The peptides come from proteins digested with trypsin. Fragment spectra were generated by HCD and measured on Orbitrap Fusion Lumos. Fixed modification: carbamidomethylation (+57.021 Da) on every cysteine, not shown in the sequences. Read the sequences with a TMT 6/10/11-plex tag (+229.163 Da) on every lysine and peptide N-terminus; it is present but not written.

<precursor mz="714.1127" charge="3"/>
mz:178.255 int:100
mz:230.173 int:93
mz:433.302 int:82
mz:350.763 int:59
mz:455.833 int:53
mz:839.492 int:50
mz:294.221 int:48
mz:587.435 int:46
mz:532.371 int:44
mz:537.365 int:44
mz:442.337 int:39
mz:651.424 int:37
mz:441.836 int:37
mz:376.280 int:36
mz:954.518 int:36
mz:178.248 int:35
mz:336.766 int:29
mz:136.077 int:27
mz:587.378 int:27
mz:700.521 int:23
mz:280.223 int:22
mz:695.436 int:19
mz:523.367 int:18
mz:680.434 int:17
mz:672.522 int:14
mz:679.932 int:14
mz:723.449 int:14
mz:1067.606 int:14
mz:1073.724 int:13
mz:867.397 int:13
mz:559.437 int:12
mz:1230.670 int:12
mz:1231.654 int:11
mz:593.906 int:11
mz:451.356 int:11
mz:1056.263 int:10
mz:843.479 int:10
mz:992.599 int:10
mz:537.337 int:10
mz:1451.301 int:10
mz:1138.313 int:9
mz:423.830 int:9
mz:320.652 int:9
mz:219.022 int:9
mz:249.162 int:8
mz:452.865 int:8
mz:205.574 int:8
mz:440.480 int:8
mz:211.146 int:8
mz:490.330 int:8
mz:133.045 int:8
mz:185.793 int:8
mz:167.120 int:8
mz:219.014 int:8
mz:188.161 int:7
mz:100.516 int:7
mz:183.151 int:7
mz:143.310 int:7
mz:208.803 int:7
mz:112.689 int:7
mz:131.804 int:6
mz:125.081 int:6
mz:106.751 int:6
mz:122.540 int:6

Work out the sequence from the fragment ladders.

From precursor m/z 714.1127 and charge 3+, the neutral mass comes to 2139.316 Da.

Stepping through the y ions from the C-terminus, beginning from water plus a proton (19.018):
y1 376.280: +357.262 = K(+229.16)
y2 433.302: +57.022 = G
y3 532.371: +99.069 = V
y4 695.436: +163.065 = Y
y6 839.492: +144.056 = tentatively G + S, order unknown
y7 954.518: +115.026 = possibly D
y8 1067.606: +113.088 = L/I
y9 1230.670: +163.064 = Y
Gap from the last y ion to MH+: 909.65 = unidentified residues

b ions read from the N-terminal end; the starting point is a proton (1.007):
b1 587.435: +586.428 = K(+229.16) with the terminal +229.16
b2 700.521: +113.086 = L/I
b? 1073.724: +373.203 = unidentified residues

The complement of y 1230.670 lies 210.14 from b 700.521: tentatively L/I + P, order unknown

Putting the steps together: KL[210.14 Da]YL[115.026 Da][144.056 Da]YVGK. This is not a full sequence. I and L are not distinguished.

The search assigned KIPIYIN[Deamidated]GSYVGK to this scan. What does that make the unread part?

PI weighs 210.137, for the gap of 210.14.
N[Deamidated] weighs 115.027, for the gap of 115.026.
GS weighs 144.053, for the gap of 144.056.
Whole peptide: calculated 2139.291 Da, measured 2139.316.

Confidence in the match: confident, 99%
Peaks accounted for:
376.280,y1
433.302,y2
532.371,y3
695.436,y4
839.492,y6
954.518,y7
1067.606,y8
1230.670,y9
587.435,b1
294.221,b1++
700.521,b2
350.763,b2++
455.833,b4++
1073.724,b5
537.365,b5++
593.906,b6++
651.424,b7++
679.932,b8++
723.449,b9++
559.437,a1
672.522,a2
183.151,internal IP-CO
211.146,internal IP
136.077,Y immonium
230.173,tag ion
680.434,b8++ isotope